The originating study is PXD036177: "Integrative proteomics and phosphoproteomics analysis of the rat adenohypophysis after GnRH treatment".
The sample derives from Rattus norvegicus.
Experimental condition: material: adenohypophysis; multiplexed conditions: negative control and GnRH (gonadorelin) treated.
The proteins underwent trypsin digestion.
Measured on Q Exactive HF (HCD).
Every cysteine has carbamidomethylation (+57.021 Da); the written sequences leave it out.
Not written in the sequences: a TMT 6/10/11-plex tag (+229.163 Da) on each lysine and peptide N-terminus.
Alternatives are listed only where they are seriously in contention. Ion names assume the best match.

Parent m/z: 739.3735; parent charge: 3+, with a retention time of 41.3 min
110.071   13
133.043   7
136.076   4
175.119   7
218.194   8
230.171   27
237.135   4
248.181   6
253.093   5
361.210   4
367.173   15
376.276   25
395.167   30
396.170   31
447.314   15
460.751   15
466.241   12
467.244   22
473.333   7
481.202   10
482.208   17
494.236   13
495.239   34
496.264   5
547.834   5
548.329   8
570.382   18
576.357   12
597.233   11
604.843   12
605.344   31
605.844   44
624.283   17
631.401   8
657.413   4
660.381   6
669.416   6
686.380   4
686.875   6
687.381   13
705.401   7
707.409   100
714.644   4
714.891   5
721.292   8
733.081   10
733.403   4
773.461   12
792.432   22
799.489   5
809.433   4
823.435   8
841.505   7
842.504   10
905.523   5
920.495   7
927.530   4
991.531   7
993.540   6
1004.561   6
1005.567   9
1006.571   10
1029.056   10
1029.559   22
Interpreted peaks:
133.043	imm. C(cam)
230.171	intact tag
376.276	y1
447.314	y2
576.357	y3
660.381	b4
687.381	y4-H2O
705.401	y4
773.461	b5
792.432	y5
905.523	y6
920.495	b6
991.531	b7
First choice: TLESIM(ox)ACCLSEEAK, 99%
Modifications: oxidation on M6
Elemental formula: C86[13C]8H160N20[15N]2O32S3
Explained intensity: 20%
Backbone bonds with an ion: 10 of 14
Further peaks fit a co-eluting peptide: MLFKDDYPSSPPK/3 at m/z 738.08, with y2 473.333, y3 570.382, y4 657.413, y6 841.505, y7 1004.561